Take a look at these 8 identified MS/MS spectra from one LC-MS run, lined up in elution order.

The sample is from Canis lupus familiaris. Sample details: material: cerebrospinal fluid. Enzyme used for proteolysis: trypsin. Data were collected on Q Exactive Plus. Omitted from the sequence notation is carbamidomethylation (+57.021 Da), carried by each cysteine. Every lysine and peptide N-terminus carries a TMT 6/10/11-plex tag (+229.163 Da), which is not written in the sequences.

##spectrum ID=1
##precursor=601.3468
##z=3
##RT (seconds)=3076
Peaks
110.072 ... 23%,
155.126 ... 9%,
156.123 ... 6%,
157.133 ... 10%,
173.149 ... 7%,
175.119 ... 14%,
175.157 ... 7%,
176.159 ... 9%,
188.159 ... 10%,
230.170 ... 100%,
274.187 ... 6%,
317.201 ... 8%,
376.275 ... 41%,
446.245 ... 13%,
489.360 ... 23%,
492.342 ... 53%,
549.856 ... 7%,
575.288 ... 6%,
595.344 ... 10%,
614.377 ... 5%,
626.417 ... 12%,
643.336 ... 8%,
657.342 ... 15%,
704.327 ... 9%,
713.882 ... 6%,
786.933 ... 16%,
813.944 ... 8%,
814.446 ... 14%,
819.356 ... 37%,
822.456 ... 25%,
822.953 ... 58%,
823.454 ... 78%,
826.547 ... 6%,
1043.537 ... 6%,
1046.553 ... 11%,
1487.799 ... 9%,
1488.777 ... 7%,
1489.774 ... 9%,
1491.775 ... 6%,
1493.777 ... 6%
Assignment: SEEEDKHLK
Certainty: very strong
Formula: C70[13C]12H135N16[15N]3O25
Annotation:
mz,ion
110.072,imm(H)
230.170,tag ion
317.201,b1
376.275,y1
446.245,b2
489.360,y2
492.342,y4^2+
549.856,y5^2+
575.288,b3
595.344,precursor-H2O^3+
614.377,y6^2+
626.417,y3
657.342,b7^2+
704.327,b4
713.882,b8^2+
819.356,b5

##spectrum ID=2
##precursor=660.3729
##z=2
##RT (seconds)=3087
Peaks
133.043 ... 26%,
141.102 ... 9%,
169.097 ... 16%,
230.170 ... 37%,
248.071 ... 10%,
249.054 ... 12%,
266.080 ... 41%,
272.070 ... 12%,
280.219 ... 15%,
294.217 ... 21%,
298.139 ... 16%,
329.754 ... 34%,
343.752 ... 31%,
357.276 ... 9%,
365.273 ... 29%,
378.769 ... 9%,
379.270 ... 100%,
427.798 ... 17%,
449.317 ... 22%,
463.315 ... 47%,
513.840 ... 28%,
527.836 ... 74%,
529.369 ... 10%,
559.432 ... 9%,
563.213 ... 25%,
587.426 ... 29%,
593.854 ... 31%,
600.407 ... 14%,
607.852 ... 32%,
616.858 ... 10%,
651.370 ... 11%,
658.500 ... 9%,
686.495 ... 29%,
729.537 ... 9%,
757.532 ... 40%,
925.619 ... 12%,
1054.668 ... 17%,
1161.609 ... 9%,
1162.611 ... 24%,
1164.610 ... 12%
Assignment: KVAPAECS
Certainty: very strong
Formula: C51[13C]8H100N12[15N]2O17S
Annotation:
mz,ion
133.043,imm(C(cam))
141.102,internal AP-CO
169.097,internal AP
230.170,tag ion
248.071,y2-H2O
266.080,y2
298.139,internal PAE
427.798,b4^2+
463.315,b5^2+
527.836,b6^2+
559.432,a1
563.213,y5
587.426,b1
607.852,b7^2+
651.370,precursor-H2O^2+
658.500,a2
686.495,b2
729.537,a3
757.532,b3
925.619,b5
1054.668,b6

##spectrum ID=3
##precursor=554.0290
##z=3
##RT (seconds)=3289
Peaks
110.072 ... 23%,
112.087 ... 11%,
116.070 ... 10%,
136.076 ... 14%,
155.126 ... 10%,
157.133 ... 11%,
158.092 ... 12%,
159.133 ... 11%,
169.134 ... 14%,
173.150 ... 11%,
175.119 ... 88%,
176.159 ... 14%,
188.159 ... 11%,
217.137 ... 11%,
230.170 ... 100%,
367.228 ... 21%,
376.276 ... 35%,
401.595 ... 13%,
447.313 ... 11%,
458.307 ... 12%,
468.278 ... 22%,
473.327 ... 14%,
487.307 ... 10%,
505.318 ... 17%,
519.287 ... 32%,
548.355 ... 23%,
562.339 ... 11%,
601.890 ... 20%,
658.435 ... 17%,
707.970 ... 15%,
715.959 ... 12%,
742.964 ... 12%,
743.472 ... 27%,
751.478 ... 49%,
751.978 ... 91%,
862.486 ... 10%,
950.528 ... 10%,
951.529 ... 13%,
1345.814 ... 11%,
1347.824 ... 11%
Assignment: KKEELVAR
Certainty: very strong
Formula: C66[13C]12H137N16[15N]3O19
Annotation:
mz,ion
112.087,imm(R-NH3)
158.092,y1-NH3
175.119,y1
230.170,tag ion
458.307,y4
548.355,precursor-NH3^3+
601.890,b4^2+
658.435,b5^2+
707.970,b6^2+
743.472,b7^2+

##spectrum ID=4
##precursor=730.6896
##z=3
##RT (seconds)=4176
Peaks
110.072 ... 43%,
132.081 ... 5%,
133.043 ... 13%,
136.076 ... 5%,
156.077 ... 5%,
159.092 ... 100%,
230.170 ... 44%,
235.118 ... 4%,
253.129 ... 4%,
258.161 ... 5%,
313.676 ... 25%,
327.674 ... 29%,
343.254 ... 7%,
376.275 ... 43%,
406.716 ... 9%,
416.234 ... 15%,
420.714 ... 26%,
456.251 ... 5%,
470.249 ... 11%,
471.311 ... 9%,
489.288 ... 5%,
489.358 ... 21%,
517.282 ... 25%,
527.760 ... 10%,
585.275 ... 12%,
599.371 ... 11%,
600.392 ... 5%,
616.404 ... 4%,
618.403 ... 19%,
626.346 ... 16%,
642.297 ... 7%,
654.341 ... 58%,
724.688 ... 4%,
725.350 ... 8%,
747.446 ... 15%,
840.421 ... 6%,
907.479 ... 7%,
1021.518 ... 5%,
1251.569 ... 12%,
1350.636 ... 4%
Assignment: GETHWVDDNCEEIK
Certainty: very strong
Formula: C88[13C]8H146N22[15N]2O32S
Annotation:
mz,ion
110.072,imm(H)
133.043,imm(C(cam))
159.092,imm(W)
230.170,tag ion
327.674,b4^2+
376.275,y1
416.234,b2
420.714,b5^2+
470.249,b6^2+
489.288,a3
489.358,y2
517.282,b3
527.760,b7^2+
585.275,b8^2+
600.392,y3-H2O
618.403,y3
626.346,a4
642.297,b9^2+
654.341,b4
724.688,precursor-H2O^3+
747.446,y4
840.421,b5
907.479,y5
1021.518,y6
1251.569,y8
1350.636,y9

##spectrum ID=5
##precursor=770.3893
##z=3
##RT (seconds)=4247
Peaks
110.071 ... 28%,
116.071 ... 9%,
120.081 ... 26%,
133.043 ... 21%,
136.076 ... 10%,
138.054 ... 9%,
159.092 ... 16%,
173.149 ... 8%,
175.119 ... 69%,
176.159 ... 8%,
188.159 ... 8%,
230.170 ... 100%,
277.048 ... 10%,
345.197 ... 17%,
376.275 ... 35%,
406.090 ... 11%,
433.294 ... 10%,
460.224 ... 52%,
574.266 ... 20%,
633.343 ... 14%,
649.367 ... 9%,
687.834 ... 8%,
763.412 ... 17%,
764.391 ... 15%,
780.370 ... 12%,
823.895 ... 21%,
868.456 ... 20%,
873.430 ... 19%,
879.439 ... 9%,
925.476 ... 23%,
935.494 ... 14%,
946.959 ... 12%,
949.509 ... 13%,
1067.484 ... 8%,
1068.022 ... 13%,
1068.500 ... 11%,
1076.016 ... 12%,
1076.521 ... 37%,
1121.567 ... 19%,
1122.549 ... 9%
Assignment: DDNPCKGESGGAVFLER
Certainty: very strong
Formula: C92[13C]8H159N25[15N]2O33S
Annotation:
mz,ion
120.081,imm(F)
133.043,imm(C(cam))
175.119,y1
230.170,tag ion
345.197,b1
460.224,b2
574.266,b3
687.834,b8^2+
764.391,precursor-H2O^3+
823.895,b12^2+
868.456,y14^2+
873.430,b13^2+
925.476,y15^2+
935.494,y9
946.959,b14^2+
1068.022,b16^2+
1121.567,y11

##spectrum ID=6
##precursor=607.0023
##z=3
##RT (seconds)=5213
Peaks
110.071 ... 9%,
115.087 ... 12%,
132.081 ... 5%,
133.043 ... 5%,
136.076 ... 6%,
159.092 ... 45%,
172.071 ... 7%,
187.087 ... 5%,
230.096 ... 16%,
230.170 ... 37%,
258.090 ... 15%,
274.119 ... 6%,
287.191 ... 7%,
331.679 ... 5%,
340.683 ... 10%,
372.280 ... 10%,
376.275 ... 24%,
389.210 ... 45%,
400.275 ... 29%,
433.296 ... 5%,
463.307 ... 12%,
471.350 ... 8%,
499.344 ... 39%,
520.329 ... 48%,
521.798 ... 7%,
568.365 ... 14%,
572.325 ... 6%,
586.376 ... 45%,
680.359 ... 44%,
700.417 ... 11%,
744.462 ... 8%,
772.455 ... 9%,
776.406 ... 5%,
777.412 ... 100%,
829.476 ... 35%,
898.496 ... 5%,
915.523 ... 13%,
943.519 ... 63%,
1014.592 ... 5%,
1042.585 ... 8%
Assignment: GLVSWGNVPCGSK
Certainty: very strong
Formula: C75[13C]8H133N19[15N]2O22S
Annotation:
mz,ion
133.043,imm(C(cam))
159.092,imm(W)
172.071,internal GN
230.096,internal PC-CO
230.170,tag ion
258.090,internal PC
274.119,internal SW
287.191,b1
331.679,y4-H2O^2+
340.683,y4^2+
372.280,a2
376.275,y1
389.210,y5^2+
400.275,b2
463.307,y2
471.350,a3
499.344,b3
520.329,y3
568.365,b4-H2O
586.376,b4
680.359,y4
744.462,a5
772.455,b5
777.412,y5
829.476,b6
915.523,a7
943.519,b7
1014.592,a8
1042.585,b8

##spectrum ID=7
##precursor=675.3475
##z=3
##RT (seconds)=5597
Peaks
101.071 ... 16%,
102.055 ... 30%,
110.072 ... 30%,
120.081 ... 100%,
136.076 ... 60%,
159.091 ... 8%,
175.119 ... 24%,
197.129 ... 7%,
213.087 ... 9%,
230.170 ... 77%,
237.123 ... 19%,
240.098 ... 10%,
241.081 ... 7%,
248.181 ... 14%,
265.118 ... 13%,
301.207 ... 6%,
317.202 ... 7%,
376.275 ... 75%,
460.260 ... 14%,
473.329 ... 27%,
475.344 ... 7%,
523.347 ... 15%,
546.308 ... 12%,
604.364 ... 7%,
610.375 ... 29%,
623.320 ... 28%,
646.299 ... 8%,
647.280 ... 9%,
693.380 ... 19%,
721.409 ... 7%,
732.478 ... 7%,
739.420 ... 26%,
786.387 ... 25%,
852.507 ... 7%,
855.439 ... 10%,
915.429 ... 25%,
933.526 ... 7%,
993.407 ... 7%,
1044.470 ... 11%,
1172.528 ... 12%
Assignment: TEYYEEQIESFK
Certainty: very strong
Formula: C87[13C]8H140N16[15N]2O30
Annotation:
mz,ion
101.071,imm(Q)
102.055,imm(E)
120.081,imm(F)
136.076,imm(Y)
230.170,tag ion
376.275,y1
460.260,b2
523.347,y2
610.375,y3
623.320,b3
721.409,y4-H2O
739.420,y4
786.387,b4
852.507,y5
915.429,b5
1044.470,b6
1172.528,b7

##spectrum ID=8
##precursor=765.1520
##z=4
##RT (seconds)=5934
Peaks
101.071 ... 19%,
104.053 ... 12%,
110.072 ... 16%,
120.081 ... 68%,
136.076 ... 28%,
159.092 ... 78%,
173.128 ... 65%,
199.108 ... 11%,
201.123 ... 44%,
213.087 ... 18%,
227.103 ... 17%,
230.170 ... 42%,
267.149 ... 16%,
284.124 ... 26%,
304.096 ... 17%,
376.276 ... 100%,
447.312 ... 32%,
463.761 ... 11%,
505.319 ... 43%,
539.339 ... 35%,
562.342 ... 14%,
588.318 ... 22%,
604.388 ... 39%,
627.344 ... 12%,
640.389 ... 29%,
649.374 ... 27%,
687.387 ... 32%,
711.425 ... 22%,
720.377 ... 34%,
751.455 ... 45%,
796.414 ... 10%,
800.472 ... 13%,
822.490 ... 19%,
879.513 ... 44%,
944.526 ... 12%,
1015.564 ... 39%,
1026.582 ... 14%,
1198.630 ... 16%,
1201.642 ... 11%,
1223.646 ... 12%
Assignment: ETQVLSGAWLQQTYPEGTQATYK
Certainty: very strong
Formula: C132[13C]8H215N31[15N]2O43
Annotation:
mz,ion
101.071,imm(Q)
136.076,imm(Y)
159.092,imm(W)
230.170,tag ion
284.124,internal PEG
376.276,y1
539.339,y2
588.318,b3
640.389,y3
687.387,b4
711.425,y4
800.472,b5
944.526,b7
1015.564,b8
1201.642,b9
1223.646,y9